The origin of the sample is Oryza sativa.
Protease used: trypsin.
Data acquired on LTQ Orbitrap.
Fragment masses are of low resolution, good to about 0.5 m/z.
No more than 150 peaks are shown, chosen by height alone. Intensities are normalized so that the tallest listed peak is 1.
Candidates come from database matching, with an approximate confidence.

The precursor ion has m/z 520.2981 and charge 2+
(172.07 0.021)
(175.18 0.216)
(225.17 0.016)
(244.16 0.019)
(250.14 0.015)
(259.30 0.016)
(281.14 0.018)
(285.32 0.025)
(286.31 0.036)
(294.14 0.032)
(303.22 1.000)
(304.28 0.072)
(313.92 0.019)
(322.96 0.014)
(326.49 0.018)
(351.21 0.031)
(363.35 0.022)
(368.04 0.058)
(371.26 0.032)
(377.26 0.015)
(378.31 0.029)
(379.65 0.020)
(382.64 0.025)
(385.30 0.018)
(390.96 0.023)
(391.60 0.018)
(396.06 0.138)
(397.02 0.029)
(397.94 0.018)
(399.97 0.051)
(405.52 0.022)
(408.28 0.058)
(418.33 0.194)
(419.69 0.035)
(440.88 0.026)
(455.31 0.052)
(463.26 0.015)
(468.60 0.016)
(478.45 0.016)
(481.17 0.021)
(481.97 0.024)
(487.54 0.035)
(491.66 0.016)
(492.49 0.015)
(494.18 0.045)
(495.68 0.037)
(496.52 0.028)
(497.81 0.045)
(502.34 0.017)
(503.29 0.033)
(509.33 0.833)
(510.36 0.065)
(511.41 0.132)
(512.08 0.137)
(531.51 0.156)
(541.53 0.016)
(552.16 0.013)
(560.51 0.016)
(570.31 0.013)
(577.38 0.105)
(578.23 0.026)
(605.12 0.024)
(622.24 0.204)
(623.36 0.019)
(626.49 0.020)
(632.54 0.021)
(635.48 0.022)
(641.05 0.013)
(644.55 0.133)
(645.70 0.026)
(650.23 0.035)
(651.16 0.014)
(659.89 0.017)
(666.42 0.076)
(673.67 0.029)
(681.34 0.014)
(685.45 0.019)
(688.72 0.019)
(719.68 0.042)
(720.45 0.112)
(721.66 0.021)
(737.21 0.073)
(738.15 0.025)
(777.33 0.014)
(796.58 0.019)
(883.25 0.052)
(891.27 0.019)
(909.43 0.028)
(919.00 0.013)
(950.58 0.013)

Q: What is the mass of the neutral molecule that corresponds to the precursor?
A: 1038.582 Da = 2 × (m/z − 1.00728).

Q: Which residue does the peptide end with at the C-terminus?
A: The residue is arginine (R).

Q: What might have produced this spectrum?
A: [Gln->pyro-Glu]-QLGNLLDKR
Estimated confidence: near certain, 99%

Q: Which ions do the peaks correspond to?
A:
y1: 175.18
y2: 303.22
y3: 418.33
y4: 531.51
y5: 644.55
b4: 396.06
b5: 509.33
b6: 622.24
y2-H2O: 285.32
y2-NH3: 286.31
y5-H2O: 626.49
b4-H2O: 378.31
b7-NH3: 720.45
p-H2O^2: 511.41
b4 isotope: 397.02
b5 isotope: 510.36
b6 isotope: 623.36
y5 isotope: 645.70

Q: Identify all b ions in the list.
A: b4, b5 and b6.

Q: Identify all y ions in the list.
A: y1, y2, y3, y4 and y5.

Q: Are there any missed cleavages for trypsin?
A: 1: after K8.